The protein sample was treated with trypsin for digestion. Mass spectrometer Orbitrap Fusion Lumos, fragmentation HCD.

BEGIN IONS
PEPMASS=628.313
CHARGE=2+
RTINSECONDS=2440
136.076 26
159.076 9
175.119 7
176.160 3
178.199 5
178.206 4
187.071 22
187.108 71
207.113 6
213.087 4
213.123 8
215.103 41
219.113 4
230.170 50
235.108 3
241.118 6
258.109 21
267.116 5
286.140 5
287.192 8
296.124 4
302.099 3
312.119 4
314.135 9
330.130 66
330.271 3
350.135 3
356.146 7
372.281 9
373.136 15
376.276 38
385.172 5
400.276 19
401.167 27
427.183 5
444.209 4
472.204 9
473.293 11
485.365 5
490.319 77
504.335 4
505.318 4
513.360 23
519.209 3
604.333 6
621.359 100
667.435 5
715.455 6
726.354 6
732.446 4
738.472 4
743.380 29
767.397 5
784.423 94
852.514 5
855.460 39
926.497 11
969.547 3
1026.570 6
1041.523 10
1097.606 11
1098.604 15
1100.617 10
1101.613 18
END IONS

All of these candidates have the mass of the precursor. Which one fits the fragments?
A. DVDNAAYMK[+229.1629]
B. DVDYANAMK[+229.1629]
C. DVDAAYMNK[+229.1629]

DVDAAYMNK[+229.1629], listed as C. A count of matched b and y ions gives 5 for A, 5 for B and 11 for C.

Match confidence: near certain, 99%
Ion assignments: 136.076 Y immonium; 159.076 internal DA-CO; 187.071 internal DA; 187.108 a2; 207.113 internal AY-CO; 215.103 b2; 230.170 whole tag; 235.108 internal AY; 258.109 internal DAA; 286.140 internal VDA; 312.119 b3-H2O; 330.130 b3; 376.276 y1; 401.167 b4; 444.209 a5; 472.204 b5; 473.293 y2-NH3; 490.319 y2; 604.333 y3-NH3; 621.359 y3; 767.397 y4-NH3; 784.423 y4; 855.460 y5; 926.497 y6; 1041.523 y7